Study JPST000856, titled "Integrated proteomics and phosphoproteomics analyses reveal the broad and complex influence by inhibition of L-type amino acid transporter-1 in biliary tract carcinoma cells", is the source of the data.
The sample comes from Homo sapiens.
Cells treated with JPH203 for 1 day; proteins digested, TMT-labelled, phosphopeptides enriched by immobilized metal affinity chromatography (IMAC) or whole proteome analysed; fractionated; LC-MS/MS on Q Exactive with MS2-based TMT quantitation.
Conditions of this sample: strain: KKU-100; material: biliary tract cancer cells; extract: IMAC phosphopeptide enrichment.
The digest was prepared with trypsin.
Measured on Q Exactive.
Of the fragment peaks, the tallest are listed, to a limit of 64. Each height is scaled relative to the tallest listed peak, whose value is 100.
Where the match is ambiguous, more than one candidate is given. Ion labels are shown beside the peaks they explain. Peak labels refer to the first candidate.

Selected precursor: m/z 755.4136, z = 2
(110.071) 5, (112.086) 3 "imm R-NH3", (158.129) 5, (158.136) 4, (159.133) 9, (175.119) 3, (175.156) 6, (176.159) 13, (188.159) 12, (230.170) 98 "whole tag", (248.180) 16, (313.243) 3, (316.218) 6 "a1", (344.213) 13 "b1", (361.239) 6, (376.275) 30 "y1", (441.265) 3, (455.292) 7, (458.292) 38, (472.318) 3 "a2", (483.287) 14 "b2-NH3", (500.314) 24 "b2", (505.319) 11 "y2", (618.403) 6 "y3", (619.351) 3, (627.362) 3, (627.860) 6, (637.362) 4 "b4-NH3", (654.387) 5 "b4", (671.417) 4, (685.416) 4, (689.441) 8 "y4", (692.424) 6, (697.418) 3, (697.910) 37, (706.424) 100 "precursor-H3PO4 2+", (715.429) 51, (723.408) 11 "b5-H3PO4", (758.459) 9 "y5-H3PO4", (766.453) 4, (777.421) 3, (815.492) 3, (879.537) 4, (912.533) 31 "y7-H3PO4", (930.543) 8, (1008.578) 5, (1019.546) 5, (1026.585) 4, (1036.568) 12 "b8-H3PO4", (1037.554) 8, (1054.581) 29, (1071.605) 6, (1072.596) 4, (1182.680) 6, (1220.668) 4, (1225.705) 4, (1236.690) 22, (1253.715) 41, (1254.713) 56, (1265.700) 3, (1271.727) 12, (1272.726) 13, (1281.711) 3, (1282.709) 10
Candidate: (+229.16)-NRPGS(+79.97)ALEK(+229.16), probability 0.99
PTMs: a TMT 6/10/11-plex tag on the N-terminus, phosphorylation on S5 and a TMT 6/10/11-plex tag on K9; Theoretical neutral mass: 1508.8118 Da; Error: +0.6 ppm; Intensity explained: 43%; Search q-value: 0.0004; Protein: Cytochrome b-c1 complex subunit 1, mitochondrial (UQCRC1, P31930); Protein's organism: Homo sapiens; Order not fixed by the main ion series: P3-G4